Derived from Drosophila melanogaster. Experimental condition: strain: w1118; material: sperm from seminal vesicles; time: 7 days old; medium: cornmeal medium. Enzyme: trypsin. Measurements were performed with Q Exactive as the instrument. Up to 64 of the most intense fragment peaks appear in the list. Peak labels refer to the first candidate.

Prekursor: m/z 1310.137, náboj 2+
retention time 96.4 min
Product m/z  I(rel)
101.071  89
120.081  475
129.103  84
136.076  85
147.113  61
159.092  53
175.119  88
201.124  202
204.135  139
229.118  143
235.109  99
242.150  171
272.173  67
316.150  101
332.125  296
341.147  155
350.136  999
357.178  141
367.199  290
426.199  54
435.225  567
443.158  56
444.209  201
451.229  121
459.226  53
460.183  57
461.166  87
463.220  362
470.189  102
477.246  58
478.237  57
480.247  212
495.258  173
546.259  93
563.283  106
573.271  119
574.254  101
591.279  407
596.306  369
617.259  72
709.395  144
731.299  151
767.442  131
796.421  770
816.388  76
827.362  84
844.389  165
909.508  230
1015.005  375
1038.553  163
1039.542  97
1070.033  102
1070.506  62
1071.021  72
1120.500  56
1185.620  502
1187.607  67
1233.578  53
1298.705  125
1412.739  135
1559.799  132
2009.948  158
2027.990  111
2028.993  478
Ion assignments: y1 +K (147.113) | y2 +G (204.135) | y3 +Y (367.199) | y4 +Q (495.258) | y5 +T (596.306) | y6 +L (709.395) | y7 +S (796.421) | y8 +I (909.508) | y9 +E (1038.553) | y10 +F (1185.620) | y11 +I (1298.705) | y12 +N (1412.739) | y17 (2028.993) | y17++ (1015.005) | b2 +FS (235.109) | b3 +D (350.136) | b4 +L (463.220) | b5 +Q (591.279) | b7 +PQ (816.388) | y1-H2O (129.103) | y4-H2O (477.246) | y18-H2O++ (1070.033) | b3-H2O (332.125) | b5-H2O (573.271) | b5-NH3 (574.254) | a4 (435.225) | a5 (563.283) | IS internal (201.124) | DL internal (229.118) | LQ internal (242.150) | SDL internal (316.150) | PQD internal (341.147) | DLQ internal (357.178) | SDLQ internal (444.209) | PQDE internal (470.189) | PQDEF internal (617.259) | PQDEFN internal (731.299) | imm(Q) (101.071) | imm(F) (120.081) | imm(Y) (136.076)
Sequence: FSDLQPQDEFNIFEISLTQYGK
Certainty: almost certain
Close rivals: -
PTMs: none
Elemental formula: C120H175N27O39
Theoretical neutral mass: 2618.2540 Da
Matched intensity: 81%
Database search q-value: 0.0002
Source protein: MIP05510p (CG12973, Q9VP43)
Measured neutral mass: 2618.259 Da
Order not shown by the fragments: F1-S2, P6-Q7, D8-F10